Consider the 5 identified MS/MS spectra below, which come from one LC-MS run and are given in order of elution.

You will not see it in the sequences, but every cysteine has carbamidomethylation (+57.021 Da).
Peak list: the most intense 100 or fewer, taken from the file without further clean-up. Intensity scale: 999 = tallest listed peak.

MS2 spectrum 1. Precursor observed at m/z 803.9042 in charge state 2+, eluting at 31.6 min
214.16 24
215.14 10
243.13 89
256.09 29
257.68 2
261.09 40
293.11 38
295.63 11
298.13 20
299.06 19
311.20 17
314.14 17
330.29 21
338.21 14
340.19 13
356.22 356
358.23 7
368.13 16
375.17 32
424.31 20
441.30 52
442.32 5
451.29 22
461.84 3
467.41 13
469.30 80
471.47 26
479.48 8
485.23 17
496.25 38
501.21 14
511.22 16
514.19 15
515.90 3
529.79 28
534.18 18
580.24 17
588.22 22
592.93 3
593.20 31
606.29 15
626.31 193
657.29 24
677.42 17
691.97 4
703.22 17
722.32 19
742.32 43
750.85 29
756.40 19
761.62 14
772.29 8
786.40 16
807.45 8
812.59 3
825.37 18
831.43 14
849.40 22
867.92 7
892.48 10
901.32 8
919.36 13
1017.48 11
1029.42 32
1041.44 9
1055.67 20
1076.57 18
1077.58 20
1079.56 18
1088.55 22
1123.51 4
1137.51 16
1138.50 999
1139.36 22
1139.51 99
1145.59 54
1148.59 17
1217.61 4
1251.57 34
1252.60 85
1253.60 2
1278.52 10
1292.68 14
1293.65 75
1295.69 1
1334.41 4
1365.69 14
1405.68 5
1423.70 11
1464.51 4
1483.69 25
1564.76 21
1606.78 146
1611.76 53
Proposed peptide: EIIIPTDSQNYEGK (very likely)
Formula: C70H111N17O26
Calculated monoisotopic mass: 1605.7886 Da
Bond coverage: 6 of 13
Organism: Flavobacterium johnsoniae
Precursor neutral mass: 1605.794 Da
Identified fragments: 215.14 a2; 243.13 b2; 293.11 internal-YE; 338.21 b3-H2O; 356.22 b3; 441.30 a4; 451.29 b4-H2O; 469.30 b4; 496.25 y4; 825.37 y7; 1041.44 y9; 1138.50 y10; 1139.51 y10 isotope; 1251.57 y11

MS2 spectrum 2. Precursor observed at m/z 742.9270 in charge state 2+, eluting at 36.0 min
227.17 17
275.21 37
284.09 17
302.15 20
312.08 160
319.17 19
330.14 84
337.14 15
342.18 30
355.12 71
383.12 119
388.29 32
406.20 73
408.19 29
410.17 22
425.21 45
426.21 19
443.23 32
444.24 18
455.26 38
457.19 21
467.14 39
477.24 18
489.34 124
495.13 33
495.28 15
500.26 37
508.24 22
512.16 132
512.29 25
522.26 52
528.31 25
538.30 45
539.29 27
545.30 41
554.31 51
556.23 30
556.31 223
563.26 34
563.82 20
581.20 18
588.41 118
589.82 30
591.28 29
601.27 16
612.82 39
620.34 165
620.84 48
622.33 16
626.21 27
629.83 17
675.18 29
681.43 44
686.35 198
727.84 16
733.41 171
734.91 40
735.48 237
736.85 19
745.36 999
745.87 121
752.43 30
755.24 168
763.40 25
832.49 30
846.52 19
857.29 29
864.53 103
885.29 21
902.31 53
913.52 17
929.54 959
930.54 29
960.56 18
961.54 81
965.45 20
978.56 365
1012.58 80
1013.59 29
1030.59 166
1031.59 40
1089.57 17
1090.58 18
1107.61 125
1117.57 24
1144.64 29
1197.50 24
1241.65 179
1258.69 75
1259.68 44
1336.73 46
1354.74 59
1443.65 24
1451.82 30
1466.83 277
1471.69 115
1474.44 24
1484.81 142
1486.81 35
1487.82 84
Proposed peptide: ILNNTPVITISGSR (near certain)
Formula: C64H113N19O21
Calculated monoisotopic mass: 1483.8358 Da
Bond coverage: 9 of 13
Organism: Flavobacterium johnsoniae
Precursor neutral mass: 1483.839 Da
Identified fragments: 302.15 y3-NH3; 319.17 y3; 330.14 internal-NNT; 406.20 y4; 443.23 internal-LNNT; 455.26 b4; 538.30 b5-H2O; 556.31 b5; 563.82 y11-H2O^2; 620.34 y6; 752.43 b7; 832.49 y8; 929.54 y9; 930.54 y9 isotope; 1012.58 y10-H2O; 1013.59 y10-H2O isotope; 1030.59 y10; 1031.59 y10 isotope; 1144.64 y11; 1241.65 y12-NH3; 1258.69 y12; 1354.74 y13-NH3

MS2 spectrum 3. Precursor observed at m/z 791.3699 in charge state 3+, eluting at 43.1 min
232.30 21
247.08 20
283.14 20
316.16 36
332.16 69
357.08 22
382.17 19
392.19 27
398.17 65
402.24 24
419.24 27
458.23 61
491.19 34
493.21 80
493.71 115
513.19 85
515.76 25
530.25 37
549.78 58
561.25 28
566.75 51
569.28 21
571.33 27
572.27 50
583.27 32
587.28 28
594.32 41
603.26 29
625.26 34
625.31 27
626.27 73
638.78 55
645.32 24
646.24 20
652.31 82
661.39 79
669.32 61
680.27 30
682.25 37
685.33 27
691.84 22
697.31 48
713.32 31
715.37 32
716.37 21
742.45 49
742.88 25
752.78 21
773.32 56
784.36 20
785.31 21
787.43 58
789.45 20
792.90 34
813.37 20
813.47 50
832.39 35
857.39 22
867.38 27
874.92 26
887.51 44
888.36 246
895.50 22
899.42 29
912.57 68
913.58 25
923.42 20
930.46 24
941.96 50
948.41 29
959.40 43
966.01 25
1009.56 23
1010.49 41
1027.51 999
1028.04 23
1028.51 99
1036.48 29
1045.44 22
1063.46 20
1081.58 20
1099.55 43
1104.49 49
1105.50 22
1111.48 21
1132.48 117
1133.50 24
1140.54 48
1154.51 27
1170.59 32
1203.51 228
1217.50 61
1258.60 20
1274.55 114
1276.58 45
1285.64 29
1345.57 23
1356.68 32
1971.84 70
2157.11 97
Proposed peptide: LMMDPNADPFAAAPVDENAAPSK (very likely)
Formula: C102H158N26O35S2
Calculated monoisotopic mass: 2371.0824 Da
Bond coverage: 9 of 22
Precursor neutral mass: 2371.088 Da
Identified fragments: 398.17 internal-DPNA; 402.24 y4; 491.19 b4; 549.78 y11^2; 685.33 y14-H2O^2; 742.88 y15^2; 773.32 b7; 813.37 y8-H2O; 888.36 b8; 930.46 y9; 1010.49 y10-NH3; 1027.51 y10; 1104.49 a10; 1105.50 a10 isotope; 1132.48 b10; 1203.51 b11; 1274.55 b12; 1345.57 b13

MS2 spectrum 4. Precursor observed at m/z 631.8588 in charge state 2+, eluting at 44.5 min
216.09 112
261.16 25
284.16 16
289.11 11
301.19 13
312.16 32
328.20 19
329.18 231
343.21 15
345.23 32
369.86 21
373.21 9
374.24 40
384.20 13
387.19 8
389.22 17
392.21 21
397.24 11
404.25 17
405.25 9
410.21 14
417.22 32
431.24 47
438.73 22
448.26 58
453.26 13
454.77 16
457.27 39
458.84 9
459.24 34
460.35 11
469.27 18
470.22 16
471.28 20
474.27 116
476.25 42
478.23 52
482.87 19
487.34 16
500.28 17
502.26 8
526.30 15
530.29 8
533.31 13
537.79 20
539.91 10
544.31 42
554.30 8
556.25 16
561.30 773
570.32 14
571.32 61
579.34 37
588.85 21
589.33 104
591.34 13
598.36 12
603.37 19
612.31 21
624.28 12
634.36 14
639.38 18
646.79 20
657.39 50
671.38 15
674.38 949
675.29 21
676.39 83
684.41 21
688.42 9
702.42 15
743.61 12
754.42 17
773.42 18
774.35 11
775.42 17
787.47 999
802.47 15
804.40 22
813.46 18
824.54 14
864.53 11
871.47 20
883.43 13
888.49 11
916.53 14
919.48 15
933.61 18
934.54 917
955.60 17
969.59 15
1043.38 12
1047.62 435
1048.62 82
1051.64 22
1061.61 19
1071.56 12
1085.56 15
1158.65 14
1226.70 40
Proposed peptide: SQLFLISEAVR (near certain)
Formula: C57H95N15O17
Calculated monoisotopic mass: 1261.7030 Da
Bond coverage: 7 of 10
Organism: Flavobacterium johnsoniae
Precursor neutral mass: 1261.703 Da
Identified fragments: 261.16 internal-LF; 301.19 a3; 312.16 b3-NH3; 328.20 y3-NH3; 329.18 b3; 345.23 y3; 387.19 internal-SEAV; 389.22 internal-QLF; 448.26 a4; 474.27 y4; 476.25 b4; 561.30 y5; 579.34 y10-H2O^2; 589.33 b5; 674.38 y6; 684.41 b6-H2O; 702.42 b6; 787.47 y7; 916.53 y8-H2O; 934.54 y8; 1047.62 y9; 1048.62 y9 isotope; 1158.65 y10-NH3

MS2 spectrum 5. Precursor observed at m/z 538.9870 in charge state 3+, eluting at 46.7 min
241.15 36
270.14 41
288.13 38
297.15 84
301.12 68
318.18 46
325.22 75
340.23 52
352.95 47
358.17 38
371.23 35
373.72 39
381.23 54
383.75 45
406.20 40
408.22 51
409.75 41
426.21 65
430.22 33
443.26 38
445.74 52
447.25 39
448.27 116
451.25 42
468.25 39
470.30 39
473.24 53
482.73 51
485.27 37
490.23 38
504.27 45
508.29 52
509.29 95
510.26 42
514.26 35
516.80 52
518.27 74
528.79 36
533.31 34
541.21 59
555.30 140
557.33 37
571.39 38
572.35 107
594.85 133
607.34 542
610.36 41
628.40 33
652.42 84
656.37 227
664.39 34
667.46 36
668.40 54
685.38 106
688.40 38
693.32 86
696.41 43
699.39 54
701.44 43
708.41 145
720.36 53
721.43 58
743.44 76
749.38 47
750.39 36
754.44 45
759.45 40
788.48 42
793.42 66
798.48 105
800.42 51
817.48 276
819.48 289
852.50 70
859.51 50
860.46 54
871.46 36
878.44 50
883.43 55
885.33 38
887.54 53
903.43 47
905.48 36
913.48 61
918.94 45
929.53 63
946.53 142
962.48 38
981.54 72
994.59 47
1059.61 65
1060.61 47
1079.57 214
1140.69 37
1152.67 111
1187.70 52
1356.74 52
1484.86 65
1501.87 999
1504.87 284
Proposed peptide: ISNIKIEPIVDVFK (near certain)
Formula: C76H127N17O21
Calculated monoisotopic mass: 1613.9392 Da
Bond coverage: 8 of 13
Organism: Flavobacterium johnsoniae
Precursor neutral mass: 1613.939 Da
Identified fragments: 297.15 b3-H2O; 443.26 internal-SNIK; 448.27 b8^2; 508.29 y4; 533.31 prec-NH3^3; 607.34 y5; 652.42 b6-NH3; 798.48 b7; 817.48 y7; 946.53 y8; 1059.61 y9; 1060.61 y9 isotope; 1187.70 y10; 1484.86 y13-NH3; 1501.87 y13

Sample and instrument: The sample was obtained from Flavobacterium johnsoniae. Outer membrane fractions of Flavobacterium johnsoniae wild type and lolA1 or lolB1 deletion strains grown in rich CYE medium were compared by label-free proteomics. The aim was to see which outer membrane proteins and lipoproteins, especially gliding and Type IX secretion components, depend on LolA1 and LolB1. Digestion: trypsin. Mass spectrometer: timsTOF Pro.